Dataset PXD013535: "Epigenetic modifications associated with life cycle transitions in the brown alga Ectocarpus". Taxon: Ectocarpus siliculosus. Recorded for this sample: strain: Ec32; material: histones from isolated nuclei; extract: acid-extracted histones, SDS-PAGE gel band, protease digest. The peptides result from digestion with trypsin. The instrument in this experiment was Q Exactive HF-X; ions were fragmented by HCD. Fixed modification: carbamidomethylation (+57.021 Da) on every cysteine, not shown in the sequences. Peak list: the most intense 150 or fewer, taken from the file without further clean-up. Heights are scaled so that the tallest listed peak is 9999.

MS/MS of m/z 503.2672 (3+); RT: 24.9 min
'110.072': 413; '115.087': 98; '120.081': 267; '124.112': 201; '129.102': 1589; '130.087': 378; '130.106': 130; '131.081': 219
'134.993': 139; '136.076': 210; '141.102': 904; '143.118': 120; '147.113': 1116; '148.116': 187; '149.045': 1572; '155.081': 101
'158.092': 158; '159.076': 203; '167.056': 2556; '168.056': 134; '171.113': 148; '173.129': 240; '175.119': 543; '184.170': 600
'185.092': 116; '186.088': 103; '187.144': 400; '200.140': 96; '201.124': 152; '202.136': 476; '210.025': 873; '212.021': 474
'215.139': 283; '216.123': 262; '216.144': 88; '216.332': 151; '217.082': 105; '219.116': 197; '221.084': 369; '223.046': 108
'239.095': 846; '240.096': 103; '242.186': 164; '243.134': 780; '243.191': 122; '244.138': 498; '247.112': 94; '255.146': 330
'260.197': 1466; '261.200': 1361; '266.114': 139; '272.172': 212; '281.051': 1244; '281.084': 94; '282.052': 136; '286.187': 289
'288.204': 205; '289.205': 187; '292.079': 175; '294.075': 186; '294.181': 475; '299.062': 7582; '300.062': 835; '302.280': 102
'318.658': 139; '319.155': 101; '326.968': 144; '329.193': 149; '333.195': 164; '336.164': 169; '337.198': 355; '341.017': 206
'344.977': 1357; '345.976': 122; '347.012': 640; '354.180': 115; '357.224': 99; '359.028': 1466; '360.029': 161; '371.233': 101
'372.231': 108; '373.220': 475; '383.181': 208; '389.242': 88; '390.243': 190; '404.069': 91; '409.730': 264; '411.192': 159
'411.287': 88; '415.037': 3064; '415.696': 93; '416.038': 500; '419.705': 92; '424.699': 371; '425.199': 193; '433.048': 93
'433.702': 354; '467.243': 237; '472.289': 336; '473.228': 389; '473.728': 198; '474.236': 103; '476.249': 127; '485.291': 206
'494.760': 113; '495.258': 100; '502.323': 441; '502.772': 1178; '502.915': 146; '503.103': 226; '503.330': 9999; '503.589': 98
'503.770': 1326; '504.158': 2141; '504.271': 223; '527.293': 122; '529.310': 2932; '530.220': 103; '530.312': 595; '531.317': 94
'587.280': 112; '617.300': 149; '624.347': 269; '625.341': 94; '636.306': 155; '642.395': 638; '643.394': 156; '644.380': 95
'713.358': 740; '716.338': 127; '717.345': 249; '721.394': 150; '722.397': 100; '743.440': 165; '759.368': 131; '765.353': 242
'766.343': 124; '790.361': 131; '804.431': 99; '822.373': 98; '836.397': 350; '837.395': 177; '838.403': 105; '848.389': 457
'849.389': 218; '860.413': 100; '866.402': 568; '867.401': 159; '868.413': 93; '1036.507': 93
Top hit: KAHPSDETLGVTPR
P(correct): 99%
Other contenders: none found
Formula: C64H106N20O22 | Calculated monoisotopic mass: 1506.7791 Da | Precursor mass error: +0.5 ppm | Matched intensity: 15% | Protein match: EF-hand domain-containing protein (Esi_0000_0293, D8LB75) | Organism: Ectocarpus siliculosus | Observed mass: 1506.780 Da | Residues the ladder does not order: K1-A2, P4-D6
Peaks accounted for:
mz,ion
175.119,y(1)
272.172,y(2)
373.220,y(3)
472.289,y(4)
529.310,y(5)
642.395,y(6)
743.440,y(7)
200.140,b(2)
337.198,b(3)
636.306,b(6)
318.658,b(6)++
765.353,b(7)
383.181,b(7)++
866.402,b(8)
433.702,b(8)++
1036.507,b(10)
158.092,y(1)-NH3
255.146,y(2)-NH3
848.389,b(8)-H2O
424.699,b(8)-H2O++
838.403,a(8)
110.072,imm H
425.199,b(8)-H2O++ M+1
530.312,y(5) M+1
531.317,y(5) M+2
643.394,y(6) M+1
849.389,b(8)-H2O M+1
867.401,b(8) M+1